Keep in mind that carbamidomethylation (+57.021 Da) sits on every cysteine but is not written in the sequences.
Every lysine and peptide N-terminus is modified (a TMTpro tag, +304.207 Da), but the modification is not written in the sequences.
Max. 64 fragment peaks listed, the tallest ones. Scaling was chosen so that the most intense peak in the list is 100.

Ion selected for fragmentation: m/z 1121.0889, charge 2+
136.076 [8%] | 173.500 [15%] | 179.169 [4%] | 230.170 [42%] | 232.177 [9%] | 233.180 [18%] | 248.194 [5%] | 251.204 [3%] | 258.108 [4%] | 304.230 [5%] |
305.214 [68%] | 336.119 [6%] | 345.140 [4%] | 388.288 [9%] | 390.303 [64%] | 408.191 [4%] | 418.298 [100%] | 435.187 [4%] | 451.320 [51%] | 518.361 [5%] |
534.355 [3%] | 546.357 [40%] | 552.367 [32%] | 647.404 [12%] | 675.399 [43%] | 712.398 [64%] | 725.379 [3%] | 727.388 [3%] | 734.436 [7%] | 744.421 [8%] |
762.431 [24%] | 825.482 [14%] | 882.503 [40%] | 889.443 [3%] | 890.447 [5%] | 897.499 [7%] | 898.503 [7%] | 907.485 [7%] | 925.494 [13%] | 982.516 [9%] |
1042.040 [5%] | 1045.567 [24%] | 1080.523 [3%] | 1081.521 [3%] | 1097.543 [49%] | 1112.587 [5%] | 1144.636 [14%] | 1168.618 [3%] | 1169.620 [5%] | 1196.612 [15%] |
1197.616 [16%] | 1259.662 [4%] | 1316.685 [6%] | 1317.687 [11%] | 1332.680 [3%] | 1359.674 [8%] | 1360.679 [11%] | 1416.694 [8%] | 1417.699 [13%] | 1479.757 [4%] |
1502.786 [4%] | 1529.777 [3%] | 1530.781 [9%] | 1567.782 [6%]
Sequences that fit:
- IQESYGDVYGICTK [confident]
Modified residues: only the fixed ones; Calculated monoisotopic mass: 2240.1644 Da; Bond coverage: 13 of 13; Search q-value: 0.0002; Protein match: Plasma membrane calcium-transporting ATPase 1 (Atp2b1, P11505); Species: Rattus norvegicus; Observed mass: 2240.163 Da; Order not fixed by the main ion series: none
Interpreted peaks: 418.30 is b1; 305.21 is intact tag; 712.40 is y3; 390.30 is a1; 451.32 is y1; 1097.54 is b7; 675.40 is b3; 546.36 is b2; 882.50 is y5; 552.37 is y2; 1045.57 is y6; 762.43 is b4; 1197.62 is b8 iso1; 1196.61 is b8; 1144.64 is y7; 825.48 is y4; 925.49 is b5; 1417.70 is b10 iso1; 647.40 is a3; 1360.68 is b9 iso1; 982.52 is b6; 1359.67 is b9; 744.42 is b4-18; 136.08 is imm. Y; 1416.69 is b10; 898.50 is a5 iso1; 897.50 is a5; 734.44 is a4; 907.49 is b5-18; 1316.69 is y9; 336.12 is internal-YGD; 518.36 is a2; 345.14 is internal-QES; 435.19 is internal-YGDV; 258.11 is internal-QE; 1259.66 is y8; 1479.76 is y10; 1529.78 is b11; 1081.52 is b7-17 iso1; 534.36 is y2-18; 1168.62 is a8; 1080.52 is b7-17

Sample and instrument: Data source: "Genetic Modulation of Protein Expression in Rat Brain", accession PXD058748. The biological source of the sample is Rattus norvegicus. Conditions of this sample: material: whole brain. Enzyme: trypsin. How were the spectra acquired? On Orbitrap Fusion, using HCD.